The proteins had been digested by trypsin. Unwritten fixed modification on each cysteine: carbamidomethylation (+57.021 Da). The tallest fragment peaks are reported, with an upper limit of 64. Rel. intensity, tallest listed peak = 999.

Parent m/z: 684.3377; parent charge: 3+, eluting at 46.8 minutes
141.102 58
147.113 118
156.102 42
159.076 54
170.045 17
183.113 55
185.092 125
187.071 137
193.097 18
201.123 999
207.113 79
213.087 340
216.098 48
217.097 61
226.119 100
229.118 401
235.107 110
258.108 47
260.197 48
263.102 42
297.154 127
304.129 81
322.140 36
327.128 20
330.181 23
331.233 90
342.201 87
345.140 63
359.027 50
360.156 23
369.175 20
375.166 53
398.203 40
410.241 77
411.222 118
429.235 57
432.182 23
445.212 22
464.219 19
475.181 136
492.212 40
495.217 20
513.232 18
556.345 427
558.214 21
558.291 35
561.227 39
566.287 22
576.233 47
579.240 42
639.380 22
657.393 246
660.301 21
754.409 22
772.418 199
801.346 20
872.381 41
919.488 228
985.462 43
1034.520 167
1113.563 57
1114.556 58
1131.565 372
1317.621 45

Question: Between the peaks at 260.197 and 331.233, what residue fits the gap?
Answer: Difference 71.036, in line with alanine (A) (residue mass 71.037).

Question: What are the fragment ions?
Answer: 147.113 is y1 | 159.076 is internal SA | 185.092 is internal PD-CO | 187.071 is internal GE | 201.123 is a2 | 207.113 is internal SF-CO | 213.087 is internal PD | 216.098 is internal SAG | 217.097 is internal SF-H2O | 226.119 is internal PQ | 229.118 is b2 | 235.107 is internal SF | 258.108 is internal AGE | 260.197 is y2 | 263.102 is internal DF | 297.154 is internal PQA | 304.129 is internal SFS-H2O | 322.140 is internal SFS | 331.233 is y3 | 342.201 is b3 | 345.140 is internal SAGE | 360.156 is internal PDF | 398.203 is internal TPQA | 410.241 is internal PQAI | 411.222 is b4-H2O | 429.235 is b4 | 475.181 is internal PDFD | 556.345 is y5 | 558.291 is b5-H2O | 566.287 is y10++ | 576.233 is internal PDFDT | 639.380 is y6-H2O | 657.393 is y6 | 754.409 is y7-H2O | 772.418 is y7 | 919.488 is y8 | 1034.520 is y9 | 1113.563 is y10-H2O | 1114.556 is y10-H2O isotope | 1131.565 is y10 | 1317.621 is y12

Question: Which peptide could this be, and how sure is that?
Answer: DILSFSAGEPDFDTPQAIK
How sure: 99%
Other possibilities: nothing close

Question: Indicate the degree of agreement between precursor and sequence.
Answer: We calculate m/z 684.3371, so the error is +0.9 ppm.

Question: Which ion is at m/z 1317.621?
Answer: m/z: 1317.621 | Ion: y12 | Description: the last 12 residues (GEPDFDTPQAIK), charge 1+

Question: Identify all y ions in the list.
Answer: y1, y2, y3, y5, y6, y7, y8, y9, y10 and y12.